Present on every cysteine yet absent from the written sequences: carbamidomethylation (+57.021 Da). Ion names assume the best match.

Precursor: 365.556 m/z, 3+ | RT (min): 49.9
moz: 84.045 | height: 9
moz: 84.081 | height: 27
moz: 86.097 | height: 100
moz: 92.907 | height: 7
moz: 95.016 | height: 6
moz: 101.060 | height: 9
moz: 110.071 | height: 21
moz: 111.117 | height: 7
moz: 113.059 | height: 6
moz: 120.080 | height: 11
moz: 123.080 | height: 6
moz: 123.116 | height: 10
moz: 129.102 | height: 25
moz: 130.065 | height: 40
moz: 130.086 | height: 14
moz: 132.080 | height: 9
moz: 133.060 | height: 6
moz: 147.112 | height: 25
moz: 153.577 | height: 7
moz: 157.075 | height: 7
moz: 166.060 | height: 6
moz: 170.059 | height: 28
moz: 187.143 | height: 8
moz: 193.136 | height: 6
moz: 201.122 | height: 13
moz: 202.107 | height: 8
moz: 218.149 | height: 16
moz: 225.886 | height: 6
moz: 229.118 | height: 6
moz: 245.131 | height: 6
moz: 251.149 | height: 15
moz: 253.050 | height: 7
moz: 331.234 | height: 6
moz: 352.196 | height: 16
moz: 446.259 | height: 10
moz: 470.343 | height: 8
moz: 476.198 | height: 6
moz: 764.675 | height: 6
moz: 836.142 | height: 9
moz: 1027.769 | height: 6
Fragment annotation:
imm. K-NH3	84.081
imm. L/I	86.097
imm. H	110.071
y1-H2O	129.102
y1-NH3	130.086
y1	147.112
a2	187.143
y2-NH3	201.122
y2	218.149
int. LD	229.118
int. LH	251.149
y3	331.234
b3	352.196
y4	446.259
Candidate peptides:
1. TLHLALDLAK 0.99
Formula: C50H87N13O14 | Calculated monoisotopic mass: 1093.6495 Da | Bonds covered: 5 of 9 | Species: Nitrospira moscoviensis | Order not fixed by the main ion series: T1-H3, L4-L6

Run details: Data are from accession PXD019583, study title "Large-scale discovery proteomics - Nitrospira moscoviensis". Taxonomy: Nitrospira moscoviensis. Digestion was done with trypsin. The experiment used Q Exactive as its mass spectrometer.